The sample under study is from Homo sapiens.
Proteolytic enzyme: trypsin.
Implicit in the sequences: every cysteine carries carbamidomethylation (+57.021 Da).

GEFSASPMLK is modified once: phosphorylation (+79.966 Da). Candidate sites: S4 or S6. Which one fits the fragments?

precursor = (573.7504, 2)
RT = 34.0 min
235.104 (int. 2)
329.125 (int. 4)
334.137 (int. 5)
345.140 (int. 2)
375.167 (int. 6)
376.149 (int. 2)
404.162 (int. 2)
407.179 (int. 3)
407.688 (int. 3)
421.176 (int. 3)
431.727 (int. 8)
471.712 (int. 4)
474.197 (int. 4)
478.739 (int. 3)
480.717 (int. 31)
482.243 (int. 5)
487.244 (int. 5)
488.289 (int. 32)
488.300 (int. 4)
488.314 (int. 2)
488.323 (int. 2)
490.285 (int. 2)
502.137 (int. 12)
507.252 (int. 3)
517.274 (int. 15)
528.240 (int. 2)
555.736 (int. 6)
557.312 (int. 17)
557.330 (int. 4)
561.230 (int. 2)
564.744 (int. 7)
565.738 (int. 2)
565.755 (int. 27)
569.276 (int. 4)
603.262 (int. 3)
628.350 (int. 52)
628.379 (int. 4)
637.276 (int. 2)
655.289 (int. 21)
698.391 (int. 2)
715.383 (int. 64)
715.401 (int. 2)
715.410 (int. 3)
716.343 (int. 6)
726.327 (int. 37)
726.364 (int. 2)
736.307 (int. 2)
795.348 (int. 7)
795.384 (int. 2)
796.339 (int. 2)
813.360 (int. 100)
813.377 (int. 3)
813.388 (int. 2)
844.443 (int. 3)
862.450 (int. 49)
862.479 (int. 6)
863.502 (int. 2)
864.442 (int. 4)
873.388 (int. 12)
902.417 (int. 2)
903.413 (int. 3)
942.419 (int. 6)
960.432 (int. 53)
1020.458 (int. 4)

The modification lies on S6, hence GEFSAS[Phospho]PMLK. The assignment to S6 agrees with b4 at 421.176, y5 at 655.289 and y6 at 726.327, while the assignment to S4 does not.

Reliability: near certain
Annotation:
- b3, 334.14
- y7 2+, 407.18
- b4, 421.18
- y8-H3PO4 2+, 431.73
- y8-H2O 2+, 471.71
- b5-H2O, 474.20
- y8 2+, 480.72
- y4, 488.29
- y5-H3PO4, 557.31
- b6-H3PO4, 561.23
- precursor-H2O 2+, 564.74
- y6-H3PO4, 628.35
- y5-H2O, 637.28
- y5, 655.29
- y7-H3PO4, 715.38
- y6, 726.33
- y7-H2O, 795.35
- y7-NH3, 796.34
- y7, 813.36
- y8-H3PO4, 862.45
- b9-H3PO4, 902.42
- b9-H3PO4 13C, 903.41
- y8-H2O, 942.42
- y8, 960.43